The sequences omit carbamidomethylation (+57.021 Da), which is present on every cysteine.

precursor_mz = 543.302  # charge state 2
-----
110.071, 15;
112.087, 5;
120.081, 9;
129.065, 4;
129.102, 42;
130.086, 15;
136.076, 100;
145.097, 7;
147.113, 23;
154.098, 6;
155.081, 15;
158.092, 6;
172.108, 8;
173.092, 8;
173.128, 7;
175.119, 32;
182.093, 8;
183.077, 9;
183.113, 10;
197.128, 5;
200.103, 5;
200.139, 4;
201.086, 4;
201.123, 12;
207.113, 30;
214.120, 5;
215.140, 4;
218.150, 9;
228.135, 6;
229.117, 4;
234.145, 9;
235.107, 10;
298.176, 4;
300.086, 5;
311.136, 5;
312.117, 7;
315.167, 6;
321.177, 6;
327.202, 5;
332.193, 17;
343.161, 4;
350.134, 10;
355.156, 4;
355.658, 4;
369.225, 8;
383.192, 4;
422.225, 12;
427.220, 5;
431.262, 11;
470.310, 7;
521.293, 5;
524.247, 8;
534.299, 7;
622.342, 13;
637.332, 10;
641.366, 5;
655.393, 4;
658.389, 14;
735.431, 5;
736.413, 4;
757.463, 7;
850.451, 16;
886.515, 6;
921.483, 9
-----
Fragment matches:
  129.102 y1-H2O
  130.086 y1-NH3
  147.113 y1
  172.108 a2
  182.093 b2-H2O
  183.077 b2-NH3
  200.103 b2
  200.139 y2-H2O
  201.123 y2-NH3
  218.150 y2
  311.136 b3-H2O
  312.117 b3-NH3
  315.167 y3-NH3
  327.202 internal VNL
  332.193 y3
  343.161 internal EVN
  431.262 y4
  524.247 b5-H2O
  534.299 p-H2O++
  637.332 b6-H2O
  641.366 y6-NH3
  658.389 y6
  757.463 y7
  850.451 b8-H2O
  921.483 b9-H2O
Top candidate: QAEVNLVNAK 0.99
Mods: none; Elemental formula: C46H80N14O16; Theoretical neutral mass: 1084.5877 Da; Share of listed intensity explained: 40%; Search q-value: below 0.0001; Protein match: D-3-phosphoglycerate dehydrogenase (PHGDH, G1SPL1); Residues: 425-434; Neutral mass: 1084.589 Da; Order not fixed by the main ion series: Q1-A2, N5-L6

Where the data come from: The origin of the sample is Oryctolagus cuniculus. Recorded for this sample: material: brain-derived extracellular vesicles. The protein sample was treated with trypsin for digestion. Instrument used: Orbitrap Exploris 240.